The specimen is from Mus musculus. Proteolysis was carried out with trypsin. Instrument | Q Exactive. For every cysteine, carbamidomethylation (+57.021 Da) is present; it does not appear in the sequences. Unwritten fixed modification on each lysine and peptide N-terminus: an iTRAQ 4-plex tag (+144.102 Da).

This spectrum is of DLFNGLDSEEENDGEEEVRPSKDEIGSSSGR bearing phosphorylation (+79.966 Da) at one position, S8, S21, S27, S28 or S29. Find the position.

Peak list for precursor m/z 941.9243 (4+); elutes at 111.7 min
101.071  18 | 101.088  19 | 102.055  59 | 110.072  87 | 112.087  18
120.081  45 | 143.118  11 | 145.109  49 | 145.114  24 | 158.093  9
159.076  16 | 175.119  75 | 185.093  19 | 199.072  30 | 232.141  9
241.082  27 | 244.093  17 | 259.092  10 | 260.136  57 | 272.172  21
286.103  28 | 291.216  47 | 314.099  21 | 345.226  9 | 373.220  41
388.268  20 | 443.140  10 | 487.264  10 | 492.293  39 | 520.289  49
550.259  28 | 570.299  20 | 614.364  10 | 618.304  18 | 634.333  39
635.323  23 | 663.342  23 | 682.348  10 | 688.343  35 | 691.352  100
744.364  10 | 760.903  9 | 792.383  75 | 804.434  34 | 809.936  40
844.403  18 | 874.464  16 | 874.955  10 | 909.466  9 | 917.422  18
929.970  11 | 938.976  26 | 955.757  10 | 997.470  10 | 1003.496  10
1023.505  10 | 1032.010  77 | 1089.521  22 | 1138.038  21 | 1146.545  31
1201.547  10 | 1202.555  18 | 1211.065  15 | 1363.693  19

It sits on S8: DLFNGLDS[+79.9663]EEENDGEEEVRPSKDEIGSSSGR. On the basis of y18+++ at 688.343, y14++ at 809.936 and y18++ at 1032.010, the site that fits is S8, not S21. There is a fit between y8+ at 792.383, y14++ at 809.936 and y18++ at 1032.010 and S8, and none between y8+ at 792.383, y14++ at 809.936 and y18++ at 1032.010 and S27. A modification at S8 accounts for y8+ at 792.383, y14++ at 809.936 and y18++ at 1032.010, whereas one at S28 does not.

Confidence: almost certain, 99%
Annotation: y1+ +R at 175.119, y2+ +G at 232.141, y6+ at 550.259, y7+ +I at 663.342, y8+ +E at 792.383, y12+ at 1363.693, y12++ at 682.348, y14++ +VR at 809.936, y15++ +E at 874.464, y16++ +E at 938.976, y17++ +E at 1003.496, y18++ +G at 1032.010, y18+++ at 688.343, y19++ +D at 1089.521, y20++ +N at 1146.545, y21++ +E at 1211.065, b1+ +D at 260.136, b2+ +L at 373.220, b3+ +F at 520.289, b4+ +N at 634.333, b5+ +G at 691.352, b6+ +L at 804.434, y1-NH3+ at 158.093, y16-H2O++ at 929.970, y18-NH3++ at 1023.505, y20-NH3++ at 1138.038, y21-NH3++ at 1202.555, a2+ at 345.226, a3+ at 492.293, precursor-H3PO4++++ at 917.422, internal PS at 185.093, internal EE-H2O at 241.082, internal EN at 244.093, internal EE at 259.092, Imm-E at 102.055, Imm-R-NH3 at 112.087, Imm-F at 120.081, intact tag at 145.109